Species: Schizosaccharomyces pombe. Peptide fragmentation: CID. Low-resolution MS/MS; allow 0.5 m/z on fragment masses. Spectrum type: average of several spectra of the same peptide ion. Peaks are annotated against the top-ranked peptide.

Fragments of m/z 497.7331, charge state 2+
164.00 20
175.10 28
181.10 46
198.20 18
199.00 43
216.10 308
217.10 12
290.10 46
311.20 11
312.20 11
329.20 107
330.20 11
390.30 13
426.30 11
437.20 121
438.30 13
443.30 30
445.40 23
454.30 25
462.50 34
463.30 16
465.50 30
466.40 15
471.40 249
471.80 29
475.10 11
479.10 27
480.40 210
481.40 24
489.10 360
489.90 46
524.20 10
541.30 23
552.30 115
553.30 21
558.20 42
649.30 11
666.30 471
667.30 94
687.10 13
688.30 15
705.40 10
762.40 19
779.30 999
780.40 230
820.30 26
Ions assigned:
ion	m/z
y1 +R	175.10
y2 +D	290.10
y3 +F	437.20
y4 +D	552.30
y5 +N	666.30
y6 +L	779.30
y7^2 +Q	454.30
b2 +SQ	216.10
b3 +L	329.20
b4 +N	443.30
b5 +D	558.20
b7 +FD	820.30
b2-NH3	199.00
b5-NH3	541.30
parent-H2O^2	489.10
y3 13C	438.30
y4 13C	553.30
y5 13C	667.30
y6 13C	780.40
Possible peptides:
1) SQLNDFDR, high
Elemental formula: C41H63N13O16
Explained intensity: 77%
Backbone bonds with an ion: 7 of 7
Species: Schizosaccharomyces pombe
Order not fixed by the main ion series: none